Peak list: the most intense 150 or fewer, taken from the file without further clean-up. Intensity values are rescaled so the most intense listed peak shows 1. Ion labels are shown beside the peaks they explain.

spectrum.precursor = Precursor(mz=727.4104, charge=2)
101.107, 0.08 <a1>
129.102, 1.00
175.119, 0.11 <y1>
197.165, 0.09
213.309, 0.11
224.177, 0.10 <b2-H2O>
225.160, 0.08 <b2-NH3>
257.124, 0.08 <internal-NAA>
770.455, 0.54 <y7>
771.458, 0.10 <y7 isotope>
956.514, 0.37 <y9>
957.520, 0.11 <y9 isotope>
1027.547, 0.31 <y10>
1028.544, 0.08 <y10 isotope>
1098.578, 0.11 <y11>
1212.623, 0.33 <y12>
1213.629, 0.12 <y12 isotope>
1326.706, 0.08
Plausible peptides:
  KLNAAGEPIQGTVR, 90%
PTMs: none
Elemental formula: C62H108N20O20
Error: +0.9 ppm
Share of listed intensity explained: 66%
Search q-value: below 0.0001
Precursor neutral mass: 1452.806 Da

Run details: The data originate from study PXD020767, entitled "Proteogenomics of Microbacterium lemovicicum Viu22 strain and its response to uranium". Sample species: Microbacterium sp. LEw-1055. Shotgun proteomics of the bacterium Microbacterium lemovicicum Viu22 exposed to 10 µM uranyl nitrate versus an untreated control, sampled at 30 min, 4 h and 24 h. Proteins were identified against a database derived from the strain's complete genome. Conditions of this sample: strain: Viu22. The peptides come from proteins digested with trypsin. The mass spectrometer was Q Exactive HF.